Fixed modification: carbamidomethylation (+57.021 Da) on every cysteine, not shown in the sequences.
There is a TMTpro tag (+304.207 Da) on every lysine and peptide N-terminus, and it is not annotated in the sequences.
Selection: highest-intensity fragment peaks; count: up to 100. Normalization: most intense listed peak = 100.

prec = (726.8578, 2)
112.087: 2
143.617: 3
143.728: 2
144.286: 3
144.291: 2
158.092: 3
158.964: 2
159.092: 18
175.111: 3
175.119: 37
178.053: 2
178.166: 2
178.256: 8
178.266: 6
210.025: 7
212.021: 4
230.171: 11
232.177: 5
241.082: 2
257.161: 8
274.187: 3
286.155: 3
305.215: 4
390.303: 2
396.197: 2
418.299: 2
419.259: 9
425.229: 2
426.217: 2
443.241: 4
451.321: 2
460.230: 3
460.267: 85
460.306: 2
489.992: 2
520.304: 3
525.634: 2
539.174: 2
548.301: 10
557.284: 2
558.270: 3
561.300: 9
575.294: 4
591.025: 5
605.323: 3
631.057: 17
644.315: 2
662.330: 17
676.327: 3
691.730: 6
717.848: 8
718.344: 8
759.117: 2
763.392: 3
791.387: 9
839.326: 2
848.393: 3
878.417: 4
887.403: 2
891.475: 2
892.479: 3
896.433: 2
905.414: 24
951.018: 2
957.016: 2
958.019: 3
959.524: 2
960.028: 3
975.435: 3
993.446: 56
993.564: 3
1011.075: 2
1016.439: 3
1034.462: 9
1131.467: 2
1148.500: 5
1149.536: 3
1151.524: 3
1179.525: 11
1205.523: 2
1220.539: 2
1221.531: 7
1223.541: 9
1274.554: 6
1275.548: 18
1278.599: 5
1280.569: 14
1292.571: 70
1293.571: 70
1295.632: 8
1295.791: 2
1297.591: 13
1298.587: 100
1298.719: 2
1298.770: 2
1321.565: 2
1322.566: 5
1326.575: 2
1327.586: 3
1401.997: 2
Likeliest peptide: NEGGESDWVR (confidence 0.99)
Mods: only the fixed ones | Precursor error: +3.1 ppm | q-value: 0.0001 | From protein: Titin (Ttn, A2ASS6) | Organism: Mus musculus | Measured neutral mass: 1451.701 Da
Marked peaks: immonium R-NH3 = 112.087; y1-NH3 = 158.092; immonium W = 159.092; y1 = 175.119; y2-NH3 = 257.161; y2 = 274.187; int(WV) = 286.155; whole tag = 305.215; b1 = 419.259; y3-NH3 = 443.241; y3 = 460.267; a2 = 520.304; b2 = 548.301; y4-H2O = 557.284; y4-NH3 = 558.270; y4 = 575.294; b3 = 605.323; y5-H2O = 644.315; precursor-H2O 2+ = 717.848; precursor-NH3 2+ = 718.344; a5 = 763.392; b5 = 791.387; y7 = 848.393; b6 = 878.417; y8-H2O = 887.403; y8 = 905.414; b7-H2O = 975.435; b7 = 993.446; y9-H2O = 1016.439; y9 = 1034.462; a8 = 1151.524; b8 = 1179.525; b9 = 1278.599

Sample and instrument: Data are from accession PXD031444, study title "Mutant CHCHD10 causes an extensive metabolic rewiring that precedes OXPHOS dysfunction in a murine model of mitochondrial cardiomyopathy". Derived from Mus musculus. The digesting enzyme was trypsin. The instrument was Orbitrap Fusion Lumos, and the fragmentation method was HCD.